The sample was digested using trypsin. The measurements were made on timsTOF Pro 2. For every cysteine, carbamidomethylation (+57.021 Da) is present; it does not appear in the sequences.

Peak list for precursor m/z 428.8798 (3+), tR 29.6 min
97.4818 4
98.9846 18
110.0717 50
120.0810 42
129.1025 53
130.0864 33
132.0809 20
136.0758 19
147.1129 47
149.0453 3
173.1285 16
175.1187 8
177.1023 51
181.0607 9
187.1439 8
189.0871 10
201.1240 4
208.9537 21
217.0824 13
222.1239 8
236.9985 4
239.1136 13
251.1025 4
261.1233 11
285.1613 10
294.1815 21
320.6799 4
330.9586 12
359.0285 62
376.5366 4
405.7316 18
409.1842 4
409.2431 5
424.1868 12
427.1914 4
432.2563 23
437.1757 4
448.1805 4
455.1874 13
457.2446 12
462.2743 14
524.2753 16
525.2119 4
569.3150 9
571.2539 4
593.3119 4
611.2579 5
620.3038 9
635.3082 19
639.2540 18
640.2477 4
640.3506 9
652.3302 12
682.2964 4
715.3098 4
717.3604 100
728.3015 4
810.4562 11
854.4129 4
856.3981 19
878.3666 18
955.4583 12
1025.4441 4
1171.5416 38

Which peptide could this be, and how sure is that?
1. LSETHPYYFK: 99%

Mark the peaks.
imm. H 110.0717, imm. F 120.0810, y1-H2O 129.1025, y1-NH3 130.0864, imm. Y 136.0758, y1 147.1129, a2 173.1285, b2 201.1240, y2 294.1815, internal-PYY 424.1868, internal-SETH 455.1874, y3 457.2446, internal-PYYF 571.2539, y4 620.3038, y5 717.3604, y6 854.4129, y7 955.4583, y9 1171.5416
Probably co-isolated: NM[+15.9949]TLGLAHGLSR (3+), giving y1 175.1187, y4 432.2563, y5 569.3150, y6 640.3506, y8 810.4562